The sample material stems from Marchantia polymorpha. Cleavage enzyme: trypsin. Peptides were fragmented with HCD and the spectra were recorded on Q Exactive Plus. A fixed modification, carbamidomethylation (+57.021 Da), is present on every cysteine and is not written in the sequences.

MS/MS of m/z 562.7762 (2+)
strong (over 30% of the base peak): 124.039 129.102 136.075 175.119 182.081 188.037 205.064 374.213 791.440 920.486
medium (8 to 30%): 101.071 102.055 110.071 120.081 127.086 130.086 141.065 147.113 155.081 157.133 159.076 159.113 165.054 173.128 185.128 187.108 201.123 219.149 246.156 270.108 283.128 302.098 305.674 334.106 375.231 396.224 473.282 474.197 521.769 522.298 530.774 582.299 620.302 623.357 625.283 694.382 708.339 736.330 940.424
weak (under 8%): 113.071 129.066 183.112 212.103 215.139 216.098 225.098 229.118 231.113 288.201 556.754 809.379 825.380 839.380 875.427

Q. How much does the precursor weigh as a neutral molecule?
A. Neutral mass = 2 × (m/z − 1.00728) = 1123.538 Da.

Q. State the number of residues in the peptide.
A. Residue count: 10.

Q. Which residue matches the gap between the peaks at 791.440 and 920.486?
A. The step is 129.046; glutamate (E) has residue mass 129.043 and matches it.

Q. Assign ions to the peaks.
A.
791.440 → y7
205.064 → b2
175.119 → y1
920.486 → y8
141.065 → b2-CH4SO
120.081 → immonium F
270.108 → b3-CH4SO
334.106 → b3
396.224 → y7²⁺
102.055 → immonium E
623.357 → y5
522.298 → y4
694.382 → y6
530.774 → precursor-CH4SO²⁺
375.231 → y3
288.201 → y2

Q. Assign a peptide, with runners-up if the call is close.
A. GM[+15.9949]EPATFSLR
Posterior probability: 99%